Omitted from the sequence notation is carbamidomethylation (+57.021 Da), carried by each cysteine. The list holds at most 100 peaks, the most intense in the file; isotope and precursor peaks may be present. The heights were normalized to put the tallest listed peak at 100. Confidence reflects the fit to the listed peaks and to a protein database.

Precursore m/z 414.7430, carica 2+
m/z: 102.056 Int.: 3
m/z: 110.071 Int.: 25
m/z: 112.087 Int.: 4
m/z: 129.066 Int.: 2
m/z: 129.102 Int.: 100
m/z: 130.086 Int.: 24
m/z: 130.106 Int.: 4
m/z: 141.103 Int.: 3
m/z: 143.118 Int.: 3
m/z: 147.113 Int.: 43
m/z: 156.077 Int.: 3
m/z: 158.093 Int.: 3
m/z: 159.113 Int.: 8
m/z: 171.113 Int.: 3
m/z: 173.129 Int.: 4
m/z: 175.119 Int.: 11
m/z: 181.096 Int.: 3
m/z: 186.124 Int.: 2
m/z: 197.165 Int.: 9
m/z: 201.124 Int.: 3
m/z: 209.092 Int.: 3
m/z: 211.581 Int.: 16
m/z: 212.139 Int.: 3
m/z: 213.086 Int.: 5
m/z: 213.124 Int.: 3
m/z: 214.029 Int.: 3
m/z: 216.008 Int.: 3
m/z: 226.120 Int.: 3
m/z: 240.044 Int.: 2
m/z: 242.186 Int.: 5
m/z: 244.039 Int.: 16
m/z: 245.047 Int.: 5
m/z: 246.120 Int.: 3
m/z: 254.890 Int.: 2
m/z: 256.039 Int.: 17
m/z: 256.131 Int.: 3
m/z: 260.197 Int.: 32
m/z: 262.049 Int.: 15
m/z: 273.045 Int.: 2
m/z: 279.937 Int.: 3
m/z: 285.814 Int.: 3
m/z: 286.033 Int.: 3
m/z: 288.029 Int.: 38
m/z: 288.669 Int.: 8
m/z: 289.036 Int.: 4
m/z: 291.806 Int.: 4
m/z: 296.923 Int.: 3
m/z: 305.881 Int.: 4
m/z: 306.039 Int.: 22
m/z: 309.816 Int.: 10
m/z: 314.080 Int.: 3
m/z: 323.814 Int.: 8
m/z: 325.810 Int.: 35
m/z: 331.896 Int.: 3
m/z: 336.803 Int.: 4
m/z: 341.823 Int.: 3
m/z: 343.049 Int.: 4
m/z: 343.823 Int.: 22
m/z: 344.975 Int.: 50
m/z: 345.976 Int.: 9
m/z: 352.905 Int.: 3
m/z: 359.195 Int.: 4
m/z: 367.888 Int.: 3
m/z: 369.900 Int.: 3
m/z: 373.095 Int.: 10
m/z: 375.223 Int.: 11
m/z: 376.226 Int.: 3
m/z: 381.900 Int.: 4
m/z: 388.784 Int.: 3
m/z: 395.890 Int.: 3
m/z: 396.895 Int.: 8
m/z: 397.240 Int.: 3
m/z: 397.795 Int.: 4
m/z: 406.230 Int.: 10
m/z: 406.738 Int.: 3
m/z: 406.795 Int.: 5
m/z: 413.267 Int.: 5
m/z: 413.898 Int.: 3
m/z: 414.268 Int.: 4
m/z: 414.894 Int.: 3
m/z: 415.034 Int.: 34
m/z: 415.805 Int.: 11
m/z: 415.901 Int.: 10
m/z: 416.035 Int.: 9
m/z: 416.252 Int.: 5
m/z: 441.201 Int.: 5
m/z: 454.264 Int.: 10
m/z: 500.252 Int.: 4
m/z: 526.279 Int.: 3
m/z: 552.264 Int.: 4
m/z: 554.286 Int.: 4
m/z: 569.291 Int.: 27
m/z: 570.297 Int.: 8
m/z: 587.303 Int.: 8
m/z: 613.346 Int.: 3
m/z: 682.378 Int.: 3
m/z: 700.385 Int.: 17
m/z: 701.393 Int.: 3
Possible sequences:
  KLDPDLK - 0.95
PTMs: none
Formula: C37H65N9O12
Precursor mass error: -4.6 ppm
Source protein: LINE-1 retrotransposable element ORF1 protein (C6EQK4)
Species: Mus musculus
Measured neutral mass: 827.471 Da
Residues whose order the peaks leave open: D3-P4
Matched peaks:
y1-H2O	129.102
y1-NH3	130.086
y1-H2O isotope	130.106
y1	147.113
b2	242.186
y2	260.197
y3	375.223
y3 isotope	376.226
parent-NH3^2	406.230
b4	454.264
b5-NH3	552.264
b5	569.291
b5 isotope	570.297
y5	587.303
b6	682.378
y6	700.385
y6 isotope	701.393

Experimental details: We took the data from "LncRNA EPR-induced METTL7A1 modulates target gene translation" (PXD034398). The material is from Mus musculus. The study examines how the lncRNA EPR induces Mettl7a1 in mouse mammary gland cells and what METTL7A1 does in the cytoplasm. Mass spectrometry identified proteins co-purifying with FLAG-tagged METTL7A1 in NMuMG cells compared with mock cells, pointing to translation initiation factors and RNA-binding proteins. Digestion protease: trypsin. What were the spectra measured on? Q Exactive.